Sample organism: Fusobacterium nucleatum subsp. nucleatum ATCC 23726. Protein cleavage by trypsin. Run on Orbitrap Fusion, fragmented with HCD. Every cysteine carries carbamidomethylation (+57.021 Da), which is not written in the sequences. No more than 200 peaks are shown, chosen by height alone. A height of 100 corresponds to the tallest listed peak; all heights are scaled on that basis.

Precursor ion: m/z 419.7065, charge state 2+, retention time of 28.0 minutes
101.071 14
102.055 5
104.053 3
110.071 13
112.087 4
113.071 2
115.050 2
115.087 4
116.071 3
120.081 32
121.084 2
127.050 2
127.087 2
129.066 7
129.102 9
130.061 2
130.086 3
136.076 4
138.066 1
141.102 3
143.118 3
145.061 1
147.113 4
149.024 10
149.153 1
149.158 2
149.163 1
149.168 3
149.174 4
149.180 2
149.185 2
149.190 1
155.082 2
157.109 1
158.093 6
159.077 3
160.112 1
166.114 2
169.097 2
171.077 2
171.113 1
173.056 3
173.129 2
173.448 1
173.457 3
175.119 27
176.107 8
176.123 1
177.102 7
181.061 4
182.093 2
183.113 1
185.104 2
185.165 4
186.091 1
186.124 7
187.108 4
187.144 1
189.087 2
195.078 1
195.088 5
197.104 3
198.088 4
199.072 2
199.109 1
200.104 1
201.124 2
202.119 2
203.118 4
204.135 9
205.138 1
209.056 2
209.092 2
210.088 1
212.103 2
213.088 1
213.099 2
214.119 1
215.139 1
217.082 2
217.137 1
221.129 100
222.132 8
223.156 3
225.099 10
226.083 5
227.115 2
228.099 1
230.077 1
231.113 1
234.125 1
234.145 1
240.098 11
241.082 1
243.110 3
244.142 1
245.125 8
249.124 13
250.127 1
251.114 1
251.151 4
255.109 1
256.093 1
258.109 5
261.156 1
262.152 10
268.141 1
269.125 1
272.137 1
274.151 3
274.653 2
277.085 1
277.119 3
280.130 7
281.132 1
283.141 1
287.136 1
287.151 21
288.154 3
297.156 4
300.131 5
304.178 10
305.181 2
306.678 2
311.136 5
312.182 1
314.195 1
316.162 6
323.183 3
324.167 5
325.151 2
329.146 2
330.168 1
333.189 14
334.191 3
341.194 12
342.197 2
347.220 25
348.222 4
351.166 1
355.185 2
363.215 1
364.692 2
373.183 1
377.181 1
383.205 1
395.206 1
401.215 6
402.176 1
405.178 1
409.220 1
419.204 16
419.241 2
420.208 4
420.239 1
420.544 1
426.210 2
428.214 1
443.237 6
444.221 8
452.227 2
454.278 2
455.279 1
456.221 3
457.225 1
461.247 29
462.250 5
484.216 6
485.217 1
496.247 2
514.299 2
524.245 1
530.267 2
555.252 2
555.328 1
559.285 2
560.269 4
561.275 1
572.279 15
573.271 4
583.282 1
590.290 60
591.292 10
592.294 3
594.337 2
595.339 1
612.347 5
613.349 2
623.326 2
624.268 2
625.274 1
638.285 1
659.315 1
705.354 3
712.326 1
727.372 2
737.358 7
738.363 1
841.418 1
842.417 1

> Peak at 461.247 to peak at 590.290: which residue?
The match is glutamate (E): gap 129.043, residue mass 129.043.

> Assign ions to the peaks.
175.119: y1 +R, 262.152: y2 +S, 333.189: y3 +A, 461.247: y4 +Q, 590.290: y5 +E, 737.358: y6 +F, 249.124: b2 +TF, 157.109: y1-H2O, 158.093: y1-NH3, 244.142: y2-H2O, 245.125: y2-NH3, 316.162: y3-NH3, 443.237: y4-H2O, 444.221: y4-NH3, 572.279: y5-H2O, 287.136: y5-NH3++, 231.113: b2-H2O, 221.129: a2, 159.077: AS internal, 200.104: QA internal, 240.098: EQ-H2O internal, 258.109: EQ internal, 277.119: FE internal, 311.136: EQA-H2O internal, 329.146: EQA internal, 405.178: FEQ internal, 101.071: imm(Q), 102.055: imm(E), 112.087: imm(R-NH3), 120.081: imm(F), 121.084: imm(F) iso1, 176.123: y1 iso1, 222.132: a2 iso1, 250.127: b2 iso1, 334.191: y3 iso1, 462.250: y4 iso1, 591.292: y5 iso1, 592.294: y5 iso2, 738.363: y6 iso1

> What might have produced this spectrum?
  TFEQASR - secure, 99%

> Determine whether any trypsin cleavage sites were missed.
The peptide contains none.

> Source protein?
Anaerobic ribonucleoside-triphosphate reductase (nrdD, D5RA83), residues 26 to 32 (other genes whose proteins hold it: 1).

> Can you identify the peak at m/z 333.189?
That's y3 at m/z 333.189, in other words the last 3 residues (ASR), charge 1+.

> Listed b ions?
b2.